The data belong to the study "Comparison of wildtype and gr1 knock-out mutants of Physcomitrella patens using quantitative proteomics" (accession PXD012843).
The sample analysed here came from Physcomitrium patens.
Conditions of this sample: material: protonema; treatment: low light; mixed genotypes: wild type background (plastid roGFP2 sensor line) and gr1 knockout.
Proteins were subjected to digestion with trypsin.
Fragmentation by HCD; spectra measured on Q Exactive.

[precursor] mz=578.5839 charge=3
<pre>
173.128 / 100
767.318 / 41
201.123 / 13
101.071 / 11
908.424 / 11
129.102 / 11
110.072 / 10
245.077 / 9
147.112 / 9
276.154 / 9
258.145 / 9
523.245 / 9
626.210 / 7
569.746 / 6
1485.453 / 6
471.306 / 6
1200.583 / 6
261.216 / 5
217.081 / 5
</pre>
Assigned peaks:
147.112: y1
276.154: y2
908.424: y8
523.245: y9^2
767.318: y13^2
201.123: b2
129.102: y1-H2O
258.145: y2-H2O
173.128: a2
217.081: internal SE
245.077: internal DE
110.072: immonium H
Top hit: TVDEDEHSEISSEEK
Chance of being right: 0.90
Modifications: none
Theoretical neutral mass: 1732.7275 Da
Precursor error: +1.3 ppm
Matched intensity: 83%
Bond coverage: 5 of 14
Source protein: Uncharacterized protein (LOC112275049, A0A2K1IMV6)
Protein positions: 351-365
Residues the ladder does not order: T1-V2, D3-E6, S8-E13